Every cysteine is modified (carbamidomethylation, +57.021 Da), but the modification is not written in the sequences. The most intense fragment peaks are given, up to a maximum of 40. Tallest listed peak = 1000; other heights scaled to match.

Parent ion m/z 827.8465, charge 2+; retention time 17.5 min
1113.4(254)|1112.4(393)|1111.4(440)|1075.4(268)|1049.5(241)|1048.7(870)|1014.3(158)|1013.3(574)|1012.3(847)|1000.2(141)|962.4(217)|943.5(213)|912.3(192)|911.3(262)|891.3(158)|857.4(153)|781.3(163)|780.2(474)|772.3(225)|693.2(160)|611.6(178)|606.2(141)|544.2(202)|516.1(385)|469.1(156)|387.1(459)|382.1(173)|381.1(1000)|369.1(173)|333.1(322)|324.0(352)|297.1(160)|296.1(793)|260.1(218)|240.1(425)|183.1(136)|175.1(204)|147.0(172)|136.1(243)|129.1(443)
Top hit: CYGYVTMSSSADASR (prob. 99%)
Protein match: RE24907p (Saf-B, Q8IGV1); Residues: 403-417; Organism: Drosophila melanogaster; Order not fixed by the main ion series: C1-Y2, S10-D12, A13-S14
Matched peaks:
175.1,y1
333.1,y3
606.2,y6
693.2,y7
780.2,y8
911.3,y9
1012.3,y10
1111.4,y11
324.0,b2
381.1,b3
544.2,b4
962.4,b8
296.1,a2
516.1,a4
136.1,imm. Y
382.1,b3+i
781.3,y8+i
912.3,y9+i
1013.3,y10+i
1112.4,y11+i

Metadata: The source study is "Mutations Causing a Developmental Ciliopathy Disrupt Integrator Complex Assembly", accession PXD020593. Organisms in this study: Drosophila melanogaster and Homo sapiens. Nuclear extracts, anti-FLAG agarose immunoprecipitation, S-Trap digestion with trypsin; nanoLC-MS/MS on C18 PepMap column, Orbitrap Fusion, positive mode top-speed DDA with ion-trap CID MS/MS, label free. The peptides result from digestion with trypsin. Measurements were performed with Orbitrap Fusion as the instrument. Fragment masses are of low resolution, good to about 0.5 m/z.